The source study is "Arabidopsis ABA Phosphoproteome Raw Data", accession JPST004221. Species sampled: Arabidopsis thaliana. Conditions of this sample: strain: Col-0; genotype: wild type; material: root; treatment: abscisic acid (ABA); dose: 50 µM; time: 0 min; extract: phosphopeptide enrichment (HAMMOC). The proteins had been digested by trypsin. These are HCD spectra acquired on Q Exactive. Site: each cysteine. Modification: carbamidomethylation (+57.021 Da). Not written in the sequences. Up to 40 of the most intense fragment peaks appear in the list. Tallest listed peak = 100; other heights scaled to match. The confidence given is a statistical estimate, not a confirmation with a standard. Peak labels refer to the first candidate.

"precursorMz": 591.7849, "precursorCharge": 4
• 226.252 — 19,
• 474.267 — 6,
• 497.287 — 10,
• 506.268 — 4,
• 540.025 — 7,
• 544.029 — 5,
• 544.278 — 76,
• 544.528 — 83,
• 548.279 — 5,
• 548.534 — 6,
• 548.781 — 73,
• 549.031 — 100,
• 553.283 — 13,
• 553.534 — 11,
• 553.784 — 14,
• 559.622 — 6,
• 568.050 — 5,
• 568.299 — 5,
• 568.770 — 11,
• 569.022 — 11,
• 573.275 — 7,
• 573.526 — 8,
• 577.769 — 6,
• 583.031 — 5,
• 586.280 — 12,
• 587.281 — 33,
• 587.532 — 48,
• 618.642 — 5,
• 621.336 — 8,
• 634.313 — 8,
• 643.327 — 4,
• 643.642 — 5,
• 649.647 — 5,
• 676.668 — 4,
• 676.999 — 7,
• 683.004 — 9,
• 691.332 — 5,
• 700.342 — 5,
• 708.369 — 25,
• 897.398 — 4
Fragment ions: y4 474.27 | y5 +F 621.34 | y6 +S 708.37 | b10(2+) 643.33 | b11(2+) +N 700.34 | b7-H2O 897.40 | b9-H2O(2+) 577.77 | b10-H2O(2+) 634.31 | precursor-H2O(4+) 587.28 | precursor-NH3(4+) 587.53
Best hit: EEIREEEKEINQESFNNVK - probable
Formula: C99H158N28O39
Intensity explained: 22%
Measured neutral mass: 2363.110 Da